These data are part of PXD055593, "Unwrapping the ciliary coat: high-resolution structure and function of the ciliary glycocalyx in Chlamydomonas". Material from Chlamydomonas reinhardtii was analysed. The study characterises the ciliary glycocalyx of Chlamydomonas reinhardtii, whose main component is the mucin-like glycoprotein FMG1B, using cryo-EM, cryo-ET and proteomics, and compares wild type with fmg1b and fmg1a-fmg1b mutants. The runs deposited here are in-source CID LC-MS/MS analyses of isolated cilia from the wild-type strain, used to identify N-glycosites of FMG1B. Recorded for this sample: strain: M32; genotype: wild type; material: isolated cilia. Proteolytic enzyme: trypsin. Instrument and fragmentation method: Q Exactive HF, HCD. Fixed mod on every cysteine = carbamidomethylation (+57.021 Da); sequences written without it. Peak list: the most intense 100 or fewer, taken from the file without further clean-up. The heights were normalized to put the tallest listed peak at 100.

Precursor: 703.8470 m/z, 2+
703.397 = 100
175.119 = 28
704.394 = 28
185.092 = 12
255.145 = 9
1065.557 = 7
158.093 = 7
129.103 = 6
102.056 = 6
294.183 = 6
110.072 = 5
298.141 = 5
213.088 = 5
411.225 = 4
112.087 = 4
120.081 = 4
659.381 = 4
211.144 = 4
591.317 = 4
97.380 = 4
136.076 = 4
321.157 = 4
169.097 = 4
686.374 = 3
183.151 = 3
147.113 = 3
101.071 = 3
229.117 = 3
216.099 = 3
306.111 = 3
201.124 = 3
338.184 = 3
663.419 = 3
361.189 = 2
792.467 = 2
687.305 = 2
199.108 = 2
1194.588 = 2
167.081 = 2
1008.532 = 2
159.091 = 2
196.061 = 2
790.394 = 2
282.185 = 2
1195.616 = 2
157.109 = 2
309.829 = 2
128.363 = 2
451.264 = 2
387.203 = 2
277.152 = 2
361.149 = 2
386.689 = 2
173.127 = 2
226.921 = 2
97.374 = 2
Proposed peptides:
- DPEGSEEVILYR (prob. 99%)
Formula: C61H95N15O23 | Calculated monoisotopic mass: 1405.6725 Da | From protein: Dynein-1-beta heavy chain, flagellar inner arm I1 complex (DHC10, Q9MBF8) | Protein positions: 2037-2048 | Taxon: Chlamydomonas reinhardtii | Neutral mass: 1405.679 Da | Peptide ends: one end was not made by the enzyme | Residues whose order the peaks leave open: D1-P2, S5-E6, V8-I9
What each peak is: {"102.056": "imm E", "112.087": "imm R-NH3", "136.076": "imm Y", "157.109": "y1-H2O", "158.093": "y1-NH3", "175.119": "y1", "185.092": "a2", "213.088": "b2", "321.157": "y2-NH3", "338.184": "y2", "451.264": "y3", "663.419": "y5", "792.467": "y6", "1008.532": "y8", "1065.557": "y9", "1194.588": "y10"}